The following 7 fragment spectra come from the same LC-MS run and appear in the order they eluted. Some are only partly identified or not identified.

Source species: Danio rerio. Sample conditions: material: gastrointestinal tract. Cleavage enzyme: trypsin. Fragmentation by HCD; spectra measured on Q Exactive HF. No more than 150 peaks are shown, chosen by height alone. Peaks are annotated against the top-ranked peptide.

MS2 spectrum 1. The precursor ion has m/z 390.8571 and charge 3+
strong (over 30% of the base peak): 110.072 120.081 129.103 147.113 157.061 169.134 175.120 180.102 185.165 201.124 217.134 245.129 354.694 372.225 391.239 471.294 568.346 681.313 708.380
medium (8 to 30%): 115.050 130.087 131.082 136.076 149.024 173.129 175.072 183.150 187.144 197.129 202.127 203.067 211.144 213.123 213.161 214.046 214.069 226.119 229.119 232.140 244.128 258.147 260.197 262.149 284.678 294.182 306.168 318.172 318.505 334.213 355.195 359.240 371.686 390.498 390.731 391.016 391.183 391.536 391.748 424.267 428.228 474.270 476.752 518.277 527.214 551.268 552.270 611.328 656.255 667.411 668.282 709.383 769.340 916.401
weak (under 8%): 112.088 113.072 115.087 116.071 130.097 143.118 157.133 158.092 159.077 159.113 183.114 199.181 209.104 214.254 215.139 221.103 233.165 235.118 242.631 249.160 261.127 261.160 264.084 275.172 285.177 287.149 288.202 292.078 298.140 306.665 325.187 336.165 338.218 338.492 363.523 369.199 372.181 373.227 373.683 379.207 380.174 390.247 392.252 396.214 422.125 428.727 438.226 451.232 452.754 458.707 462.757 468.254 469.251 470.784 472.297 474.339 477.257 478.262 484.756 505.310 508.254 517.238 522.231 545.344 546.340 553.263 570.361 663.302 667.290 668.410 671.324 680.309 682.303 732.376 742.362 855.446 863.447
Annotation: 708.38 -> y(6), 110.07 -> Imm-H, 175.12 -> y(1), 354.69 -> y(6)²⁺, 306.17 -> y(5)²⁺, 709.38 -> y(6) isotope, 175.07 -> a(2), 474.27 -> y(4), 611.33 -> y(5), 203.07 -> b(2), 355.20 -> y(6)²⁺ isotope, 359.24 -> y(3), 112.09 -> Imm-R-NH3, 158.09 -> y(1)-NH3, 452.75 -> y(8)-CH4SO²⁺, 298.14 -> b(3)-H2O, 484.76 -> y(8)²⁺
Proposed peptide: SDLM[Oxidation]PHDLAR [near certain]

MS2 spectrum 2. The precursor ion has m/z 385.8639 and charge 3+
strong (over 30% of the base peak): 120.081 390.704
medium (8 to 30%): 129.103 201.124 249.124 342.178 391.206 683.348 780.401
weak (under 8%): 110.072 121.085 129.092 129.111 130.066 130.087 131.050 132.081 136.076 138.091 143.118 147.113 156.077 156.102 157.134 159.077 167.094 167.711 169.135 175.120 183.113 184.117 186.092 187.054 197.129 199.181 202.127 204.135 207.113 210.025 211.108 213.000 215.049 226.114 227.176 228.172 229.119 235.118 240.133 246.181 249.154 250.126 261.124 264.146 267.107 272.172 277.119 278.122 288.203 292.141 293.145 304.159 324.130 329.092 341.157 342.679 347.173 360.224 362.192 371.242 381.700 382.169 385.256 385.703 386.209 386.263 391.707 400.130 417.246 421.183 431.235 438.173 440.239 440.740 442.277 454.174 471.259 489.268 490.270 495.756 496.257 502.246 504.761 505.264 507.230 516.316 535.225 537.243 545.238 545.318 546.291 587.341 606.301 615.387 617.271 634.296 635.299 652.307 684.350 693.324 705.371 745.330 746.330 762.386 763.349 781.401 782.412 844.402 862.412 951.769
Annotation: 120.08 -> Imm-F, 390.70 -> y(6)²⁺, 201.12 -> internal-EV-CO, 391.21 -> y(6)²⁺ isotope, 780.40 -> y(6), 129.10 -> y(1)-H2O, 249.12 -> a(2), 342.18 -> y(5)²⁺, 683.35 -> y(5), 292.14 -> internal-PH[Carbamidomethyl], 147.11 -> y(1), 634.30 -> internal-PH[Carbamidomethyl]ENV, 130.09 -> y(1)-NH3, 495.76 -> y(8)-H2O²⁺, 277.12 -> b(2), 121.09 -> Imm-F isotope, 440.24 -> y(7)²⁺, 781.40 -> y(6) isotope, 535.23 -> internal-PH[Carbamidomethyl]EN, 489.27 -> y(4), 342.68 -> y(5)²⁺ isotope, 229.12 -> internal-EV, 504.76 -> y(8)²⁺, 635.30 -> internal-PH[Carbamidomethyl]ENV isotope, 684.35 -> y(5) isotope, 391.71 -> y(6)²⁺ 2nd isotope, 381.70 -> y(6)-H2O²⁺, 496.26 -> y(8)-H2O²⁺ isotope, 211.11 -> internal-EV-H2O, 537.24 -> internal-H[Carbamidomethyl]ENV, 440.74 -> y(7)²⁺ isotope, 228.17 -> y(2)-H2O, 202.13 -> internal-EV-CO isotope, 505.26 -> y(8)²⁺ isotope, 360.22 -> y(3), 421.18 -> internal-PH[Carbamidomethyl]E, 110.07 -> Imm-H, 246.18 -> y(2), 250.13 -> a(2) isotope, 762.39 -> y(6)-H2O, 278.12 -> b(2) isotope, 324.13 -> internal-H[Carbamidomethyl]E, 169.14 -> internal-VP-CO, 431.24 -> y(7)-H2O²⁺, 293.15 -> internal-PH[Carbamidomethyl] isotope, 490.27 -> y(4) isotope, 471.26 -> y(4)-H2O, 197.13 -> internal-VP, 438.17 -> internal-H[Carbamidomethyl]EN, 264.15 -> internal-PH[Carbamidomethyl]-CO
Proposed peptide: FEVPH[Carbamidomethyl]ENVK [likely]

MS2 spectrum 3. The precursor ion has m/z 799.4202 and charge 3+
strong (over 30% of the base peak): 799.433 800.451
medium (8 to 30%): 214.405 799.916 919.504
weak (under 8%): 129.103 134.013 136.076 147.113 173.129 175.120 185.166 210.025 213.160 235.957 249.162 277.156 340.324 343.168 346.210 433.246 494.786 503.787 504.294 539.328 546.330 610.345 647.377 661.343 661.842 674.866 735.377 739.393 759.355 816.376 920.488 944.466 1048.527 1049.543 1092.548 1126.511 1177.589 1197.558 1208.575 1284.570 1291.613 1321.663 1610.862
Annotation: 213.16 -> b(2), 129.10 -> y(1)-H2O, 1048.53 -> y(10), 185.17 -> a(2), 433.25 -> y(4), 1177.59 -> y(11), 647.38 -> y(6), 494.79 -> b(9)-H2O²⁺, 147.11 -> y(1), 1092.55 -> y(20)²⁺, 674.87 -> b(12)²⁺, 610.35 -> b(11)²⁺, 739.39 -> b(13)²⁺, 546.33 -> y(5), 1291.61 -> y(12), 503.79 -> b(9)²⁺, 346.21 -> y(3)
Proposed peptide: VLVGKH[Carbamidomethyl]DLSVNEEGSQTISAQK [long shot]; else VLVGKHD[Carbamidomethyl]LSVNEEGSQTISAQK [long shot]; else VLVGK[Carbamidomethyl]HDLSVNEEGSQTISAQK [long shot]
The site of the modification is ambiguous.

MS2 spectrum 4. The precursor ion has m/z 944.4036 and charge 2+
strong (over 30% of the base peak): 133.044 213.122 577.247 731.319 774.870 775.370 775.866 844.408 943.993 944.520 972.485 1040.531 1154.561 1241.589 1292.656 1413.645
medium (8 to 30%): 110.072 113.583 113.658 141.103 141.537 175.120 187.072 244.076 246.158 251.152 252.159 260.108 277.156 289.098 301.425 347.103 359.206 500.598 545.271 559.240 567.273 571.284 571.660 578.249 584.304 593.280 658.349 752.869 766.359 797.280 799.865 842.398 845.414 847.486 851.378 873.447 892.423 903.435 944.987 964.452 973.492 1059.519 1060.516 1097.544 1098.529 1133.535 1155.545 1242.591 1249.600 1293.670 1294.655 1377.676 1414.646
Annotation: 844.41 -> y(7), 731.32 -> y(6), 1413.65 -> y(14), 1241.59 -> y(12), 1040.53 -> y(9), 1154.56 -> y(11), 133.04 -> Imm-C(cam), 1097.54 -> y(10), 347.10 -> b(3), 845.41 -> y(7) isotope, 1242.59 -> y(12) isotope, 175.12 -> y(1), 1414.65 -> y(14) isotope, 571.28 -> y(5), 851.38 -> y(16)²⁺, 187.07 -> b(2)
Proposed peptide: DAC[Carbamidomethyl]QGDSGGPVIC[Carbamidomethyl]N[Ammonia-loss]GELR [likely]

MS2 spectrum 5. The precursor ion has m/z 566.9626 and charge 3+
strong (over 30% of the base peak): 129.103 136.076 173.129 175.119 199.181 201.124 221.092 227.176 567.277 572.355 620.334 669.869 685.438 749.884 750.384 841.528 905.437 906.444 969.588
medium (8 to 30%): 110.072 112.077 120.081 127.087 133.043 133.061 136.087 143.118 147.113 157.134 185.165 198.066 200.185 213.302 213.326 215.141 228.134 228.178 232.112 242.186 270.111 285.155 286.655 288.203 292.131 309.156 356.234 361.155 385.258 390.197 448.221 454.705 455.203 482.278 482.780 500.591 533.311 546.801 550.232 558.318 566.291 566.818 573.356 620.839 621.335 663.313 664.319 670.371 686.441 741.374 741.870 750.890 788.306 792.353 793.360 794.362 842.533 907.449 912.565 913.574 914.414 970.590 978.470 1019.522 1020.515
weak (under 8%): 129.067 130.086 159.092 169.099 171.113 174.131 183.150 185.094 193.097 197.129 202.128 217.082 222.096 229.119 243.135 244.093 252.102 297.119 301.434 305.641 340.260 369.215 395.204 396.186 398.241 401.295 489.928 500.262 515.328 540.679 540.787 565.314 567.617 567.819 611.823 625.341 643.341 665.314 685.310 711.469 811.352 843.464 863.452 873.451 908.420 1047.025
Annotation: 749.88 -> y(12)²⁺, 173.13 -> a(2), 750.38 -> y(12)²⁺ isotope, 620.33 -> y(10)²⁺, 669.87 -> y(11)²⁺, 175.12 -> y(1), 201.12 -> b(2), 620.84 -> y(10)²⁺ isotope, 120.08 -> Imm-F, 750.89 -> y(12)²⁺ 2nd isotope, 670.37 -> y(11)²⁺ isotope, 133.04 -> Imm-C(cam), 110.07 -> Imm-H, 356.23 -> y(6)²⁺, 546.80 -> y(9)²⁺, 288.20 -> y(2), 741.37 -> y(12)-NH3²⁺, 741.87 -> y(12)-NH3²⁺ isotope, 361.16 -> b(3), 385.26 -> y(3), 482.28 -> y(8)²⁺, 621.34 -> y(10)²⁺ 2nd isotope, 482.78 -> y(8)²⁺ isotope, 711.47 -> y(6), 174.13 -> a(2) isotope, 202.13 -> b(2) isotope, 500.26 -> y(12)³⁺, 611.82 -> y(10)-NH3²⁺
Proposed peptide: SIC[Carbamidomethyl]VFEHDIGRPLR [near certain]

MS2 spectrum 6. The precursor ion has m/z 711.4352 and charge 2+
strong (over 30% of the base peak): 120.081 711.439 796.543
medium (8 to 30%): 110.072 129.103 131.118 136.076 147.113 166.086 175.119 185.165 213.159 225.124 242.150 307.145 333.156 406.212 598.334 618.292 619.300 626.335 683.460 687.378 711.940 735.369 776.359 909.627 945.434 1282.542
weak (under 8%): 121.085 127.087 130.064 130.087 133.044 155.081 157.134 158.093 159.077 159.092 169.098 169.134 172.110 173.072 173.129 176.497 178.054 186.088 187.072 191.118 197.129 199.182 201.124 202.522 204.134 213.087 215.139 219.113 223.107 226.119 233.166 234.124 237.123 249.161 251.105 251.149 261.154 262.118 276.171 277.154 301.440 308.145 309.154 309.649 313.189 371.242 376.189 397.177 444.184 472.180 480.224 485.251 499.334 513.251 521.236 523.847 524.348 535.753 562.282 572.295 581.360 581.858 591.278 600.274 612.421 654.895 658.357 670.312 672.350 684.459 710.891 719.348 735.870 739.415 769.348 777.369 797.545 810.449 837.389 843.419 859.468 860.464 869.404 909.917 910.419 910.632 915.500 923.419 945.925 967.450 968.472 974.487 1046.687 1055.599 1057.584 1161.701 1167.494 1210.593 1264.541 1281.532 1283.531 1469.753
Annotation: 711.44 -> precursor²⁺, 120.08 -> Imm-F, 796.54 -> y(7), 711.94 -> precursor²⁺ isotope, 683.46 -> y(6), 626.34 -> b(5), 909.63 -> y(8), 110.07 -> Imm-H, 175.12 -> y(1), 598.33 -> a(5), 523.85 -> y(9)²⁺, 371.24 -> y(3), 797.55 -> y(7) isotope, 513.25 -> b(4), 485.25 -> a(4), 739.42 -> b(6), 810.45 -> b(7), 581.36 -> y(10)²⁺, 499.33 -> y(4), 612.42 -> y(5), 233.17 -> a(2), 654.90 -> y(11)²⁺, 524.35 -> y(9)²⁺ isotope, 158.09 -> y(1)-NH3, 910.63 -> y(8) isotope, 684.46 -> y(6) isotope, 1046.69 -> y(9), 581.86 -> y(10)²⁺ isotope, 121.09 -> Imm-F isotope, 376.19 -> b(3)
Proposed peptide: LFDHLLALKPVR [near certain]

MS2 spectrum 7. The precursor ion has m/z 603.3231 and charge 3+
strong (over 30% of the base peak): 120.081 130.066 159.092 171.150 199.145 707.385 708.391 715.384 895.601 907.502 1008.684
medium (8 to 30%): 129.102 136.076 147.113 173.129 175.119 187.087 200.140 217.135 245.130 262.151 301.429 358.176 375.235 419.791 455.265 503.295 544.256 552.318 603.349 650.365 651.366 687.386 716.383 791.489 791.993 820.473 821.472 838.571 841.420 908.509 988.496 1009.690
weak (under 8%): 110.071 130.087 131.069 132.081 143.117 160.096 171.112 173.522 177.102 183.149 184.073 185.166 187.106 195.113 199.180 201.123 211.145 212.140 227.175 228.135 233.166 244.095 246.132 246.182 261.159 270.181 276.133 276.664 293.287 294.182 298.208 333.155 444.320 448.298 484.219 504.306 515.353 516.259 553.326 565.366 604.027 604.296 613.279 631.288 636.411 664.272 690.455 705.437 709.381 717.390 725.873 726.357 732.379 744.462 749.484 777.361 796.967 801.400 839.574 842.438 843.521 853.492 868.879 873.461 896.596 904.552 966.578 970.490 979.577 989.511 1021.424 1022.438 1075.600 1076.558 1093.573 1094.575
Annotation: 707.39 -> y(6), 159.09 -> Imm-W, 708.39 -> y(6) isotope, 715.38 -> b(6), 907.50 -> y(8), 120.08 -> Imm-F, 820.47 -> y(7), 650.37 -> y(5), 245.13 -> b(2), 173.13 -> internal-SL-CO, 908.51 -> y(8) isotope, 358.18 -> internal-PPY, 375.24 -> y(3), 136.08 -> Imm-Y, 687.39 -> a(6), 455.27 -> b(4), 716.38 -> b(6) isotope, 503.30 -> y(4), 175.12 -> y(1), 217.14 -> a(2), 262.15 -> y(2), 552.32 -> b(5), 988.50 -> b(8), 651.37 -> y(5) isotope, 821.47 -> y(7) isotope, 544.26 -> internal-PPYW, 970.49 -> b(8)-H2O, 1093.57 -> y(9), 201.12 -> internal-SL, 631.29 -> internal-PPYWS, 1094.58 -> y(9) isotope, 171.11 -> internal-LG, 195.11 -> internal-PP, 211.15 -> internal-IP, 333.16 -> internal-GFQ, 717.39 -> b(6) 2nd isotope, 1076.56 -> y(9)-NH3, 276.13 -> internal-FQ, 725.87 -> y(12)²⁺, 261.16 -> internal-FI, 233.17 -> internal-FI-CO, 183.15 -> internal-IP-CO, 160.10 -> Imm-W isotope, 246.13 -> b(2) isotope, 143.12 -> internal-LG-CO
Proposed peptide: PFIPPYWSLGFQISR [near certain]